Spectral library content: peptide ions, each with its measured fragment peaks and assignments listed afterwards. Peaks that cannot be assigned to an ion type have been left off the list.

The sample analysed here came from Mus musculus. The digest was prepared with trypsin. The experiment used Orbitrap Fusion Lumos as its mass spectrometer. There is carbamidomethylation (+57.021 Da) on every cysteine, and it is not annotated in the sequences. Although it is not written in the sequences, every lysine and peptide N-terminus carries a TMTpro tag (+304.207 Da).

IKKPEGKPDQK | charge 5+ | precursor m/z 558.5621
791.463   999 = y4 / 961.570   795 = y9-17^2 / 579.382   738 = y2 /
305.216   722 = cleaved tag / 1160.719   543 = b10-18^2 / 451.324   489 = y1 /
418.304   296 = b1 / 753.953   274 = y8^2 / 390.309   157 = a1 /
1506.902   141 = y8 / 716.430   137 = int. KPEG
Reliability: 0.99

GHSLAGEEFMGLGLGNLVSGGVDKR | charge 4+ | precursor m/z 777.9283
543.283   999 = b8^2 / 293.668   744 = b3^2 / 478.762   648 = b7^2 /
607.425   438 = y2 / 385.729   409 = b5^2 / 788.964   408 = y13^2+i /
350.211   355 = b4^2 / 250.152   345 = b2^2 / 414.240   343 = b6^2 /
586.330   339 = b3 / 616.819   303 = b9^2 / 703.913   298 = y11^2+i /
284.663   291 = b3-18^2 / 788.466   273 = y13^2 / 1022.596   272 = y7 /
703.413   270 = y11^2 / 341.205   258 = b4-18^2 / 120.081   250 = imm F /
499.299   249 = b2 / 874.019   249 = y15^2+i / 699.415   234 = b4 /
770.451   221 = b5 / 873.520   195 = y15^2 / 1121.664   155 = y8 /
304.215   145 = y2^2 / 175.120   129 = y1 / 110.072   122 = imm H /
710.854   116 = b11^2 / 362.237   115 = b1 / 1085.555   111 = b8 /
534.281   107 = b8-18^2 / 568.320   104 = b3-18 / 956.511   102 = b7 /
935.562   99 = y6 / 827.475   94 = b6 / 187.072   94 = int. GE /
228.135   88 = int. NL / 102.056   85 = imm E / 316.117   81 = int. GEE /
674.901   79 = y10^2
Reliability: 0.99